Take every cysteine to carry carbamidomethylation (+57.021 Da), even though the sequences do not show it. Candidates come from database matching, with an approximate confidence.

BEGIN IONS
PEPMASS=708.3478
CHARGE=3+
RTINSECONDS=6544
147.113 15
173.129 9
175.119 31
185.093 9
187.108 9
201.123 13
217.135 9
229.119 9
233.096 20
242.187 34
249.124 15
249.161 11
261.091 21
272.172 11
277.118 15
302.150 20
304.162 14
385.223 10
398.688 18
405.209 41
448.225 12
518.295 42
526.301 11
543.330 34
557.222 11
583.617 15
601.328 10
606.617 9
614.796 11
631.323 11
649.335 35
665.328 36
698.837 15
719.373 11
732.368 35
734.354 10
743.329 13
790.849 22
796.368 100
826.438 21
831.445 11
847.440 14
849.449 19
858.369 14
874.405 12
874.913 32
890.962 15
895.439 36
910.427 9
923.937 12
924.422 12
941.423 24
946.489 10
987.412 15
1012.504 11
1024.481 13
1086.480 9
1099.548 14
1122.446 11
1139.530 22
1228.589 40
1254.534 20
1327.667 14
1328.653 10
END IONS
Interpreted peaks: 175.119 [y1]; 304.162 [y2]; 405.209 [y3]; 518.295 [y4]; 649.335 [y5]; 796.368 [y6]; 398.688 [y6++]; 895.439 [y7]; 448.225 [y7++]; 1024.481 [y8]; 1254.534 [y10]; 790.849 [y13++]; 941.423 [y16++]; 242.187 [b2]; 543.330 [b5]; 272.172 [b5++]; 1099.548 [b10]; 1228.589 [b11]; 614.796 [b11++]; 910.427 [b16++]; 631.323 [y5-H2O]; 732.368 [y6-CH4SO]; 831.445 [y7-CH4SO]; 526.301 [b5-NH3]; 201.123 [EV-CO internal]; 229.119 [EV internal]; 302.150 [PGF internal]; 557.222 [PTQDD internal]
Proposed peptide: KLPGFPTQDDEVM(+15.99)MLTER (tentative); KLPGFPTQDDEVMM(+15.99)LTER (tentative)
Protein match: Probable ATP-dependent RNA helicase DDX47 (DDX47, Q9H0S4)
Protein positions: 385-402
Taxon: Homo sapiens
Neutral mass: 2122.022 Da

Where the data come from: The material is from Homo sapiens. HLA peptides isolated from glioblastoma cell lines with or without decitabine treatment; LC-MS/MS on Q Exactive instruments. Sample details: material: glioblastoma cell line cells. The spectra were recorded with HCD fragmentation.